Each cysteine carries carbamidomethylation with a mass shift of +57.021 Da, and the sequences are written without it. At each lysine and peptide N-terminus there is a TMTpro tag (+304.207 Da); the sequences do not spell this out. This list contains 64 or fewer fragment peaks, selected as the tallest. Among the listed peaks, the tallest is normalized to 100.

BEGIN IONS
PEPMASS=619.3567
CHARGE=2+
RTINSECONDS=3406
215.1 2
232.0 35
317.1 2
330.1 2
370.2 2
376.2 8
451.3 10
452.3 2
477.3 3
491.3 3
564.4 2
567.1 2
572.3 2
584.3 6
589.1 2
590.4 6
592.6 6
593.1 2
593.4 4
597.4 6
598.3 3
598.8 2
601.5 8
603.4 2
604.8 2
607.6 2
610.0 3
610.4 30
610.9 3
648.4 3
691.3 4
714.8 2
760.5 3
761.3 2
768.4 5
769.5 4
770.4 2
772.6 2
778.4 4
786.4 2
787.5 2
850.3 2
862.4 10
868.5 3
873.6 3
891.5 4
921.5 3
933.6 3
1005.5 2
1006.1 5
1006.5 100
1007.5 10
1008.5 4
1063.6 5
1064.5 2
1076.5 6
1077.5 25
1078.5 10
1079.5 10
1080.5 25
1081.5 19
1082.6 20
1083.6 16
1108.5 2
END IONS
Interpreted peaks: 1006.5 = b7; 232.0 = y2; 610.4 = precursor-H2O²⁺; 1007.5 = b7 isotope; 862.4 = y8; 376.2 = b1; 590.4 = b3; 1063.6 = b8; 691.3 = b4; 891.5 = b6; 778.4 = b5; 648.4 = y6; 477.3 = b2; 873.6 = b6-H2O; 760.5 = b5-H2O; 215.1 = y2-NH3; 330.1 = y3-NH3; 1064.5 = b8 isotope; 572.3 = b3-H2O
Rank 1: ATLTSLDGR
ID confidence: 0.99
Elemental formula: C46[13C]7H93N13[15N]2O18
Calculated monoisotopic mass: 1236.6999 Da
Precursor mass error: -0.8 ppm
Explained intensity: 48%
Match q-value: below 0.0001

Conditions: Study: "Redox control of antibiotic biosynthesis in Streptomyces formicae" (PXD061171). organism=Streptomyces formicae. Recorded for this sample: material: whole-cell biomass; medium: SFM agar; time: 5 days growth. The proteins underwent trypsin digestion. Setup: Orbitrap Eclipse, CID. Expect fragment mass errors of up to 0.5 m/z.